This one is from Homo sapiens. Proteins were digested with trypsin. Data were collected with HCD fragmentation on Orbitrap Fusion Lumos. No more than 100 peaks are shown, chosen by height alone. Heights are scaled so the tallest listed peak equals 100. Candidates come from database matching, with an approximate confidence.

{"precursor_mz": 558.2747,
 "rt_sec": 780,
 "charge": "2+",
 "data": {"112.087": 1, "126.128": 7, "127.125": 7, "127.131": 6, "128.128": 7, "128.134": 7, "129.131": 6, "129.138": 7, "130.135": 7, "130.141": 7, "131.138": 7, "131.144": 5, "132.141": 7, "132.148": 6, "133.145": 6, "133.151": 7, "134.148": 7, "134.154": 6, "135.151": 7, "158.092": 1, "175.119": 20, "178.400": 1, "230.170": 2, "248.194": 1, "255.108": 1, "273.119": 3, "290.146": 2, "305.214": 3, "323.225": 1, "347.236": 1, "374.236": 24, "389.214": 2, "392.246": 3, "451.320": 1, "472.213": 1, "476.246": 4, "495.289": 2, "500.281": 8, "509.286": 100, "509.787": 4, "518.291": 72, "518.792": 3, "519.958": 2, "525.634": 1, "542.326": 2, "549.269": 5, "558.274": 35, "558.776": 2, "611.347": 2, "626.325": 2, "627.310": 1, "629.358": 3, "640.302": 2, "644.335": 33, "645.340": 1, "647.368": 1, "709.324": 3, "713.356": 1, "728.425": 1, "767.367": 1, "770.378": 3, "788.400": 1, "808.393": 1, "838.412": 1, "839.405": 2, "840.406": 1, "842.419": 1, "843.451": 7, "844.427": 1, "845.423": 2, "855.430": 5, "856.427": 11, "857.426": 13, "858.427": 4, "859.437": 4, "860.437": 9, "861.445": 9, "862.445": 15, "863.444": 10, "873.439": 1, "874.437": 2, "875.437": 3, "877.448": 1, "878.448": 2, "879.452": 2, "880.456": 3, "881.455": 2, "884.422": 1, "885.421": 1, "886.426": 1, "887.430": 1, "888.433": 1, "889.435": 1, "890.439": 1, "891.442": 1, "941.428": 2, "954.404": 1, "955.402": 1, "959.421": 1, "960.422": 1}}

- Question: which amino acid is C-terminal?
  R, that is, arginine.

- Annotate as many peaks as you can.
  175.119,y1 +R
290.146,y2 +D
389.214,y3 +V
476.246,y4 +S
644.335,y6 +PA
472.213,b1 +(tmtpro)-S(ph)
640.302,b3 +PA
941.428,b6 +SVD
158.092,y1-17
273.119,y2-17
626.325,y6-18
627.310,y6-17
542.326,b3-98
629.358,b4-98
709.324,b4-18
728.425,b5-98
808.393,b5-18
843.451,b6-98
509.286,precursor-98^2+
549.269,precursor-18^2+
558.274,precursor^2+
112.087,imm. R-17
305.214,whole tag
126.128,reporter ion
127.125,reporter ion
127.131,reporter ion
128.128,reporter ion
128.134,reporter ion
129.131,reporter ion
129.138,reporter ion
130.135,reporter ion
130.141,reporter ion
131.138,reporter ion
131.144,reporter ion
132.141,reporter ion
132.148,reporter ion
133.145,reporter ion
133.151,reporter ion
134.148,reporter ion
134.154,reporter ion
135.151,reporter ion
509.787,precursor-98^2+ isotope
558.776,precursor^2+ isotope
645.340,y6 isotope

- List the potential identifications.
  (tmtpro)-S(ph)PASVDR - confident, 99%